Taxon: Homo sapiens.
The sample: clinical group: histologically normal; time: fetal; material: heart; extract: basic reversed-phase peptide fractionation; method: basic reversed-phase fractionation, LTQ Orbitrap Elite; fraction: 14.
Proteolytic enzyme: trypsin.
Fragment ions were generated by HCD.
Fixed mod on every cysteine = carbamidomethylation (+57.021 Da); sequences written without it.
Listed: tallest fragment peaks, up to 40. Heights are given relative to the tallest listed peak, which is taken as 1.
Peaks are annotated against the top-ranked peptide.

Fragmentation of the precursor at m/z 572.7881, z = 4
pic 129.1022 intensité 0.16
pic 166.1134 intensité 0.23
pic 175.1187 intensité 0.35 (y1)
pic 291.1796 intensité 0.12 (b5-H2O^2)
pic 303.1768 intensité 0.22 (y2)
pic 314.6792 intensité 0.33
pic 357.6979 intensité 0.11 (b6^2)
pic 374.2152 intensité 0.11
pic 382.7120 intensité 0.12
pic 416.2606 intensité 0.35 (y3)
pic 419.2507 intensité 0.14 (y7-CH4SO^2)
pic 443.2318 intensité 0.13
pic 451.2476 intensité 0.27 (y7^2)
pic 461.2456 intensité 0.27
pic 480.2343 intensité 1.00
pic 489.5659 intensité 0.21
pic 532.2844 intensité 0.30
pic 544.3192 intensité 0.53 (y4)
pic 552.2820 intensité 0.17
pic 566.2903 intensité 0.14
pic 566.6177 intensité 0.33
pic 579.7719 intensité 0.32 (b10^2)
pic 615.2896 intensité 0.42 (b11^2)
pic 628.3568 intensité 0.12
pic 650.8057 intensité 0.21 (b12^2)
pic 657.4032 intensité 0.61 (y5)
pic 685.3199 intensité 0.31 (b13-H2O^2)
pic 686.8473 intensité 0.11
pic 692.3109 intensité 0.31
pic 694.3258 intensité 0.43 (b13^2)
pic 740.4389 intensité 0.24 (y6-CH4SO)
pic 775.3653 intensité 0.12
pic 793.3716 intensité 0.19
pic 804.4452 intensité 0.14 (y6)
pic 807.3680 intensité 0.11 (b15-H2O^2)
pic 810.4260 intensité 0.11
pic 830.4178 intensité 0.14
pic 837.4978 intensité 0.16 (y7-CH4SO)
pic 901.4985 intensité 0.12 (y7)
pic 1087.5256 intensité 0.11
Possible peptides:
#1 RKGKEDEGEEAASPM[+15.9949]LQIQR (99%)
Theoretical neutral mass: 2287.1227 Da | Mass error: +0.3 ppm | Intensity explained: 52% | From protein: Cytoplasmic dynein 1 heavy chain 1 (DYNC1H1, Q14204)